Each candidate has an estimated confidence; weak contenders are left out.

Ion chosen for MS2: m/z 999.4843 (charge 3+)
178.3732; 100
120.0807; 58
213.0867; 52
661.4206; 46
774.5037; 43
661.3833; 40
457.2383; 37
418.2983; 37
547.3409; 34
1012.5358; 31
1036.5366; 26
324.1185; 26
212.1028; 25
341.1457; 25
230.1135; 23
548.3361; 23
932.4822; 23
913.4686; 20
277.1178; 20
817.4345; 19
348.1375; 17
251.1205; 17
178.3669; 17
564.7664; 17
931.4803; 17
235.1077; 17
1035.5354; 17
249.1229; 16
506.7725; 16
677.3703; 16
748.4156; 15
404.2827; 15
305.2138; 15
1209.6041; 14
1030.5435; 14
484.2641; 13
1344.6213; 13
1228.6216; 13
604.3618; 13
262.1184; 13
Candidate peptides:
1. (+304.21)-VSGILFNDEMDDFSSPNFINQFR 90%
Elemental formula: C128[13C]7H199N31[15N]2O42S
Monoisotopic mass: 2995.4347 Da
Intensity explained: 24%
Protein: Glutathione hydrolase 1 proenzyme (Ggt1, Q60928)
Peak labels: 120.0807 immonium F, 305.2138 cleaved tag, 404.2827 b1, 548.3361 b3, 661.4206 b4, 677.3703 y5, 774.5037 b5, 1035.5354 y8, 1209.6041 y10

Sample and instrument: The sample derives from Mus musculus. Pancreas ground under liquid nitrogen, lysed with SDC, S-trap tryptic digestion, TMTpro 16-plex labelling, Fe-NTA phosphopeptide enrichment, nanoLC Orbitrap Fusion Lumos with FAIMS, DDA hrMS2. The sample: material: pancreas tissue; extract: phosphopeptide enrichment (Fe-NTA). For digestion, trypsin was used. MS2 spectra: HCD, acquired on Orbitrap Fusion Lumos.